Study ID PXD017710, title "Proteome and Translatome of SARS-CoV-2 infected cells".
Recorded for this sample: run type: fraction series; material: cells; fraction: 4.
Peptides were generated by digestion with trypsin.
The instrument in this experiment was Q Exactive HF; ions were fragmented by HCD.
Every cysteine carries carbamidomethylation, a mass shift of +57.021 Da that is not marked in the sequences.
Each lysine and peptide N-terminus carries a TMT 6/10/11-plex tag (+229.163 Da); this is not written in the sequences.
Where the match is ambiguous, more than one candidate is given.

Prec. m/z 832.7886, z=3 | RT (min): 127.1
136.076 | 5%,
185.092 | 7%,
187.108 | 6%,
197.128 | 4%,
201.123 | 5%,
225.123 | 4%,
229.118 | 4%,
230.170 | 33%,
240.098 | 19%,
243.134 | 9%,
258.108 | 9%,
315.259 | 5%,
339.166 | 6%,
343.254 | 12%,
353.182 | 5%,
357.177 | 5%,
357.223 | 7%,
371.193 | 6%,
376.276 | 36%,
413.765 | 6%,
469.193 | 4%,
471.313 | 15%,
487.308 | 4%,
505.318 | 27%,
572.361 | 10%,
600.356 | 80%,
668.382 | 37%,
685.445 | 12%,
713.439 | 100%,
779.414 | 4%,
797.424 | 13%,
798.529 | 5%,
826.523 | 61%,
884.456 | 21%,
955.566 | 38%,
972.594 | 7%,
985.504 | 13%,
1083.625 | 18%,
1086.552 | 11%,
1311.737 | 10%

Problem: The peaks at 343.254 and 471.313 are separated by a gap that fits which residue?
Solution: The separation is 128.059, consistent with glutamine (Q) at residue mass 128.059.

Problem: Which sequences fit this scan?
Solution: IQEIIEQLDVTTSEYEK
ID confidence: near certain

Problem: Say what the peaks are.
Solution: y1 376.28, y2 505.32, y3 668.38, y4 797.42, y5 884.46, y6 985.50, y7 1086.55, b1 343.25, b2 471.31, b3 600.36, b4 713.44, b5 826.52, b6 955.57, b7 1083.63, b9 1311.74, y2-H2O 487.31, y4-H2O 779.41, a1 315.26, a3 572.36, a4 685.45, a5 798.53, internal VT 201.12, internal EI-H2O 225.12, internal LD 229.12, internal QE-H2O 240.10, internal EI 243.13, internal QE 258.11, internal QEI-H2O 353.18, internal QLD 357.18, internal QEI 371.19, imm. Y 136.08, cleaved tag 230.17

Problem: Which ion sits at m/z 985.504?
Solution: Ion y6 is the peak at m/z 985.504: the last 6 residues (TSEYEK), charge 1+.

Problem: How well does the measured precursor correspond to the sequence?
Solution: With a calculated m/z of 832.7877, the error comes to +1.1 ppm.

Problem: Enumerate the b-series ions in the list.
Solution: b1, b2, b3, b4, b5, b6, b7 and b9.

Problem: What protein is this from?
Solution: 60 kDa heat shock protein, mitochondrial (HSPD1, P10809), residues 371 to 387.